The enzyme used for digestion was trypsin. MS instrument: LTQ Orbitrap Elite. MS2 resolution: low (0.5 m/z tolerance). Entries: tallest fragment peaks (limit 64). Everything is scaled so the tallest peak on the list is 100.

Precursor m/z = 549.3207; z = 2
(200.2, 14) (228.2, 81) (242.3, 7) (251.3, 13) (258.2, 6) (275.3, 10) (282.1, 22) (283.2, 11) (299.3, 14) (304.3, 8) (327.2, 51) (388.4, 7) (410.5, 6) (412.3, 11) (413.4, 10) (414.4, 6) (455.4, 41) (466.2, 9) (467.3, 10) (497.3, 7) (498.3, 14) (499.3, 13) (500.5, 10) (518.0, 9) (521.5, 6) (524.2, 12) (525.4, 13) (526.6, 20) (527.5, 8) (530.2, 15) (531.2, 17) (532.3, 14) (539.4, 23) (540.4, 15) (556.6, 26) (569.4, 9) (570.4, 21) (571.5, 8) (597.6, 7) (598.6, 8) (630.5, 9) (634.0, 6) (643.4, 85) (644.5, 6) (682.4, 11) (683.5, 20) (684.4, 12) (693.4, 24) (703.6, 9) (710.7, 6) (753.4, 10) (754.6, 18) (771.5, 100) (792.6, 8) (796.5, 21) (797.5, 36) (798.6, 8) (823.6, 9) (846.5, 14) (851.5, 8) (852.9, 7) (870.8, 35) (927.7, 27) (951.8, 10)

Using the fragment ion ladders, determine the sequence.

Precursor neutral mass is 1096.627 Da (m/z 549.3207, charge state 2+).

Start at 19.018 (water plus a proton) and follow the y series from the C-terminus:
y2 275.3: +256.3 = maybe K/Q + K/Q
y3 388.4: +113.1 = L/I
y5 556.6: +168.2 = a gap, perhaps A + P
y6 643.4: +86.8 = S
y7 771.5: +128.1 = K/Q
y8 870.8: +99.3 = V
y9 927.7: +56.9 = G
Interval from the last y ion to the full peptide (MH+): 169.9 = L/I with the terminal +57.02

The b-ion series, read from the N-terminus, with a start of 1.007 (one proton):
b2 228.2: +227.2 = a gap, perhaps A + R, or K/Q + V, or L/I + N
b3 327.2: +99.0 = V
b4 455.4: +128.2 = K/Q
b 710.7: +255.3 = a gap, perhaps R + V
b 823.6: +112.9 = L/I
b 951.8: +128.2 = K/Q
Remainder from the last b ion to MH+ minus water: 127.8 = K/Q

That gives (cam)-LGV(K/Q)S[gap 168.2]L(K/Q)(K/Q); these steps do not settle the rest. Leu and Ile weigh the same, so both are written L.

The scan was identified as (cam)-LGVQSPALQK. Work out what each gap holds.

The gap of 168.2 is PA, calculated 168.090.
Calculated mass 1096.624 Da; observed 1096.627 Da.

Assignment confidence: 0.85
Assignments: 200.2 (a2), 228.2 (b2), 258.2 (y2-17), 275.3 (y2), 299.3 (a3), 327.2 (b3), 388.4 (y3), 455.4 (b4), 525.4 (b5-17), 539.4 (y5-17), 556.6 (y5), 643.4 (y6), 644.5 (y6 isotope), 693.4 (b7-17), 710.7 (b7), 771.5 (y7), 823.6 (b8), 870.8 (y8), 927.7 (y9), 951.8 (b9)